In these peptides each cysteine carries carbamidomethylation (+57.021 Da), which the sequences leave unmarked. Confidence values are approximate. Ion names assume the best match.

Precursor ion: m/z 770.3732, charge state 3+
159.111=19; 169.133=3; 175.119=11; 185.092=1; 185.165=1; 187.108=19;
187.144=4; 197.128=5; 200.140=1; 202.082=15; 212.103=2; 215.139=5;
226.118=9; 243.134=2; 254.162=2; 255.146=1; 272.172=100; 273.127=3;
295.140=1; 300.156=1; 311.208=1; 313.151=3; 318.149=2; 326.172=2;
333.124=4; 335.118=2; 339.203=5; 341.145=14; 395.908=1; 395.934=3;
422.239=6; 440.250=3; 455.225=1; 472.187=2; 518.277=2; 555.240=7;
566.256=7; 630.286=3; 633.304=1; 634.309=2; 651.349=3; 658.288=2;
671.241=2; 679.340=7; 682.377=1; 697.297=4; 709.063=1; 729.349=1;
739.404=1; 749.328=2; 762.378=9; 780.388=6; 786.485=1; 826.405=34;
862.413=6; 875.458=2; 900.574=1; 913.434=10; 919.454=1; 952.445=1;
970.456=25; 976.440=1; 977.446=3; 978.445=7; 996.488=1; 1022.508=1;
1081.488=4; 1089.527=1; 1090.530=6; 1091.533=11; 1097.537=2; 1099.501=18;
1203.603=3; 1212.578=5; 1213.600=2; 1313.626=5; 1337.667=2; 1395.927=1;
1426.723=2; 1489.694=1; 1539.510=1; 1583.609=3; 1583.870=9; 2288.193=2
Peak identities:
y2	272.172
y7	826.405
y9	970.456
b2	187.108
a2	159.111
y10	1099.501
int. PGGE	341.145
y1	175.119
y8	913.434
int. PQ	226.118
int. PVEND	555.240
int. PGGEPQ	566.256
int. PV	197.128
y11	1212.578
y12	1313.626
int. PQI	339.203
int. IT	215.139
int. IT-CO	187.144
y10-H2O	1081.488
int. PQIT	440.250
y5	630.286
int. PV-CO	169.133
b3	318.149
b7	658.288
b11	1097.537
int. LE	243.134
y2-H2O	254.162
y13	1426.723
int. PGG	212.103
int. PVE	326.172
y9-H2O	952.445
int. PQITLE	682.377
b10	996.488
int. LEG	300.156
y17²⁺	919.454
y6	729.349
y2-NH3	255.146
int. SP	185.092
Match: SVMPGGEPQITLEGSPVENDPR (confident, 99%)
Molecular formula: C97H157N27O36S
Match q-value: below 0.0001
Residues whose order the peaks leave open: S1-V2, P4-G5, G6-E7, P8-Q9, E18-D20

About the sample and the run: Sample from Schistosoma mansoni. Experimental condition: material: esophageal fragment; time: adult, 45 days after mouse infection. The peptides come from proteins digested with trypsin.